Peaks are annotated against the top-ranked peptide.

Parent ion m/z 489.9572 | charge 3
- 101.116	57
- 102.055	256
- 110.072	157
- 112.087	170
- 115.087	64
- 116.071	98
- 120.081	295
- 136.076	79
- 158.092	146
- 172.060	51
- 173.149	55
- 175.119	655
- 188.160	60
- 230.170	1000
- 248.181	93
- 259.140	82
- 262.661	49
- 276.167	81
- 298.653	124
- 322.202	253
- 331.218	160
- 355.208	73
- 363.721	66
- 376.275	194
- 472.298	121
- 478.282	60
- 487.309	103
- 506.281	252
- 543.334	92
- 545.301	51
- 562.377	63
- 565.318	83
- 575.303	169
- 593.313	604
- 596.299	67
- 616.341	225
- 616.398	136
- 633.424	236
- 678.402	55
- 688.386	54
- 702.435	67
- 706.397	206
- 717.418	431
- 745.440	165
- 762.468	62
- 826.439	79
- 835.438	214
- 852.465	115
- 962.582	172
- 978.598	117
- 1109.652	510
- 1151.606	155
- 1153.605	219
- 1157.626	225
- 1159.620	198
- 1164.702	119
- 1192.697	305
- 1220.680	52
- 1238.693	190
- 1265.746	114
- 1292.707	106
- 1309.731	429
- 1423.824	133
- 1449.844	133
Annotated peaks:
102.055,imm E
112.087,imm R-NH3
120.081,imm F
158.092,y1-NH3
175.119,y1
230.170,intact tag
259.140,y2-NH3
276.167,y2
331.218,a1
478.282,a2
487.309,EK(+229.16) internal
506.281,b2
565.318,a3
575.303,b3-H2O
593.313,b3
616.398,y3-NH3
633.424,y3
678.402,a4
688.386,b4-H2O
706.397,b4
745.440,y4-NH3
762.468,y4
835.438,b5
962.582,y6
1109.652,y7
1164.702,a6
1192.697,b6
Peptide matches:
1. (+229.16)-EFSLEK(+229.16)TR (99%)
Modified residues: a TMT 6/10/11-plex tag on the N-terminus and a TMT 6/10/11-plex tag on K6; Calculated mass: 1466.8499 Da; Neutral mass: 1466.850 Da; Order taken from the database: none

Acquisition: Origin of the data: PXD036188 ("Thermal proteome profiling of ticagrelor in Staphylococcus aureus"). The sample under study is from Staphylococcus aureus. Sample conditions: tmt mix: ticagrelor doses and temperatures (2D thermal proteome profiling). The proteins were cleaved with trypsin. Analysis was carried out on Q Exactive.